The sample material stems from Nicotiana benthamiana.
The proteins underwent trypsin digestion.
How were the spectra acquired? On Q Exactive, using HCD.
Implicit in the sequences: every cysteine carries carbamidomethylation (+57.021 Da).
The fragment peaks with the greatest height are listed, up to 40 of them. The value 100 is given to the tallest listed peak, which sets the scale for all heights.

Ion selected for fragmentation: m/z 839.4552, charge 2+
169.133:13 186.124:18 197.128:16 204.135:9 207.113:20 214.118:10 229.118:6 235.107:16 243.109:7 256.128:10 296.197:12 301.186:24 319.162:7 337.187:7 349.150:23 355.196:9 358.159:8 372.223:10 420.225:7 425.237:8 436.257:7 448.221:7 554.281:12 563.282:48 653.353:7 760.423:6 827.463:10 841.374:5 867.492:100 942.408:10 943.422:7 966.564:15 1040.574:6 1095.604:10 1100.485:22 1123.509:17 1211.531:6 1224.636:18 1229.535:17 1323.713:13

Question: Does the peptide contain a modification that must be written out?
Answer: The answer is no.

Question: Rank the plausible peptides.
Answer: SAPVVEEVPPLLEGGGK - high, 99%

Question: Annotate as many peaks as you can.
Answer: y2-18 (186.124), y2 (204.135), b3 (256.128), internal PVV (296.197), b4-18 (337.187), b4 (355.196), internal VEE (358.159), internal PVVE (425.237), b5-18 (436.257), internal PVVEE (554.281), y13-18^2 (653.353), y15^2 (760.423), y9 (867.492), y10 (966.564), y11 (1095.604), y12 (1224.636), y13 (1323.713)

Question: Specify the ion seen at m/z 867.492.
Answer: The ion y9 gives the peak at m/z 867.492; it corresponds to the last 9 residues (PPLLEGGGK), charge 1+.

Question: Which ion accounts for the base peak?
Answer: Identity of m/z 867.492: y9 - the last 9 residues (PPLLEGGGK), charge 1+.

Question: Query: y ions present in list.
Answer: y2, y9, y10, y11, y12, y13 and y15.